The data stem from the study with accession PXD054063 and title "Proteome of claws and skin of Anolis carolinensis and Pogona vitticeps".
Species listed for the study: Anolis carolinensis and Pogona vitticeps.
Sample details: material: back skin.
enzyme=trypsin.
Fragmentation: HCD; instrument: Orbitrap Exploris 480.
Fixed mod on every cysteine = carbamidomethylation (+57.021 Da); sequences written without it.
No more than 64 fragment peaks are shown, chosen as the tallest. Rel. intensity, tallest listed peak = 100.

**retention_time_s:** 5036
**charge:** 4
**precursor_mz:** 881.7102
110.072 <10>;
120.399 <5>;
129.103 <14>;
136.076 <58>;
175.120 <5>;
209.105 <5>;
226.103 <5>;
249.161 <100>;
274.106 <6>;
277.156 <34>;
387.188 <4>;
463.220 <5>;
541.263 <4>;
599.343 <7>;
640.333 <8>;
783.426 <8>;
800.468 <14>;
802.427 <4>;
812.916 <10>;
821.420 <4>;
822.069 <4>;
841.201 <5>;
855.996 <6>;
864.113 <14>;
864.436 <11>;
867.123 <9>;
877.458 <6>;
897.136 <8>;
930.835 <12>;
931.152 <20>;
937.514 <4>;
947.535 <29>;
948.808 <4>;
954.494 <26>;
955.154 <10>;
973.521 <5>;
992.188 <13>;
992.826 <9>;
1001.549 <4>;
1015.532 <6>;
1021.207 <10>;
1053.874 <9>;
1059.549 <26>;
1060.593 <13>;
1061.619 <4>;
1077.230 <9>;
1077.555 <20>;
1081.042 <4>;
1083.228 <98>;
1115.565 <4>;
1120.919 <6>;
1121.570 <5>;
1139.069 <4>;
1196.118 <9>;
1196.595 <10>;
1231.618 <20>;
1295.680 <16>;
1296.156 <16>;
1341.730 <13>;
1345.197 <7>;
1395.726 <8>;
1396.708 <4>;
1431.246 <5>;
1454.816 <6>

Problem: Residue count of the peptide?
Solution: It contains 31 residues.

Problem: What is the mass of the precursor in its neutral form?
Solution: Taking the proton mass 1.00728 off the m/z and then multiplying by 4 gives 3522.812 Da.

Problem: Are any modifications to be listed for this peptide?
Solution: No, there is none to report.

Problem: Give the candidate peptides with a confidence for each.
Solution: YIADSLATVKANCDQYKQIGSHLFGNELIVR (almost certain)

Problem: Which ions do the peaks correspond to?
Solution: immonium H (110.07); immonium Y (136.08); y1 (175.12); a2 (249.16); internal ADS (274.11); b2 (277.16); internal IADS (387.19); b4 (463.22); y10++ (599.34); y7 (800.47); y21+++ (821.42); b22+++ (822.07); y15++ (856.00); y22+++ (864.11); prec-NH3++++ (877.46); y23+++ (897.14); y16++ (937.51); y8 (947.54); y25+++ (954.49); y26+++ (992.19); y17++ (1001.55); y27+++ (1021.21); y28+++ (1059.55); y29+++ (1083.23); y30+++ (1120.92); y19++ (1139.07); y21++ (1231.62); y22++ (1295.68); y12 (1341.73); y23++ (1345.20); y24++ (1395.73); y25++ (1431.25); y13 (1454.82)

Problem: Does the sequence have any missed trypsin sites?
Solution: 2, C-terminal to K10 and K17.

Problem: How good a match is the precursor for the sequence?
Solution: Theoretical m/z = 881.7055, thus error = +5.3 ppm.

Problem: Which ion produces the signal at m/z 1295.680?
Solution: Identity of m/z 1295.680: y22++ - the last 22 residues (KANCDQYKQIGSHLFGNELIVR), charge 2+.

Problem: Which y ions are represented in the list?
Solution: y1, y7, y8, y10, y12, y13, y15, y16, y17, y19, y21, y22, y23, y24, y25, y26, y27, y28, y29 and y30.